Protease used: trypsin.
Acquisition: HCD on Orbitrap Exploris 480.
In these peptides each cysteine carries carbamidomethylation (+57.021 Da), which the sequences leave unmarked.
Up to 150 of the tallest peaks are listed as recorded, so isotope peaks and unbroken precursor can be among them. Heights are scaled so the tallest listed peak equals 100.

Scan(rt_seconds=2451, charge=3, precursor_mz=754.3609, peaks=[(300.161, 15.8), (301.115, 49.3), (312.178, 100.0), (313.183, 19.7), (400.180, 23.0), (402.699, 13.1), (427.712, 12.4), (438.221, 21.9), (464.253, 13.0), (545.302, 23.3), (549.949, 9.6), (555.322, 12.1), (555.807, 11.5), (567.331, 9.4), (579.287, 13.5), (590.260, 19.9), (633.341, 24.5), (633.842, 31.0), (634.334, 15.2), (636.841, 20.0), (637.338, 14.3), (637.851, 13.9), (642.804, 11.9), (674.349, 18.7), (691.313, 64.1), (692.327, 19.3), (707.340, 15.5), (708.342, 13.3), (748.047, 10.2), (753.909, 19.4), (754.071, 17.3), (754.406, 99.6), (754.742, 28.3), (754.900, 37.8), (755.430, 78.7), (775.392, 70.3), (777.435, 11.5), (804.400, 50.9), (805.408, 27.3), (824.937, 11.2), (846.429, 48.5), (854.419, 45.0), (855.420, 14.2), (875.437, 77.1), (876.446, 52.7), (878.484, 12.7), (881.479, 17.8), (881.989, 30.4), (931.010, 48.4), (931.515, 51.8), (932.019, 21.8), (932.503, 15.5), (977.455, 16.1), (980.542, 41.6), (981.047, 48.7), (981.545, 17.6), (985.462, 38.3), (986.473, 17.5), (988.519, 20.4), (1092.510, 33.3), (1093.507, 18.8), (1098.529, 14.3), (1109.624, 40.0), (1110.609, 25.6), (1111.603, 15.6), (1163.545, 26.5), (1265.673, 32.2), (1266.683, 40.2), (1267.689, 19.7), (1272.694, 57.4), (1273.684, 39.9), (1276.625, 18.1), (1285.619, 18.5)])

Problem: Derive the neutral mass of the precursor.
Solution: Take the m/z, subtract 1.00728, multiply what remains by 3, and you get 2260.061 Da.

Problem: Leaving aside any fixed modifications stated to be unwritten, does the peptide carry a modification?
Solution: Modifications to report: none.

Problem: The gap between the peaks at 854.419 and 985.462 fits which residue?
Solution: The step is 131.043; methionine (M) has residue mass 131.040 and matches it.

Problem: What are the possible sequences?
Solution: EHQAIQFMIADMATEIDAAR (confidence 99%)

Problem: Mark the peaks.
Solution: 300.161 = y3-NH3; 427.712 = b7^2+; 545.302 = y5; 579.287 = b5; 642.804 = b11^2+; 674.349 = y6; 707.340 = b6; 708.342 = b6 iso1; 775.392 = y7; 846.429 = y8; 854.419 = b7; 855.420 = b7 iso1; 977.455 = y9; 985.462 = b8; 986.473 = b8 iso1; 1092.510 = y10; 1093.507 = y10 iso1; 1098.529 = b9; 1163.545 = y11; 1276.625 = y12
Probable second peptide in the scan: DGQVVIRPIMYIALTYDHR (3+, m/z 754.06): 301.115 = b3; 312.178 = y2; 400.180 = b4; 691.313 = y5; 804.400 = y6; 875.437 = y7; 988.519 = y8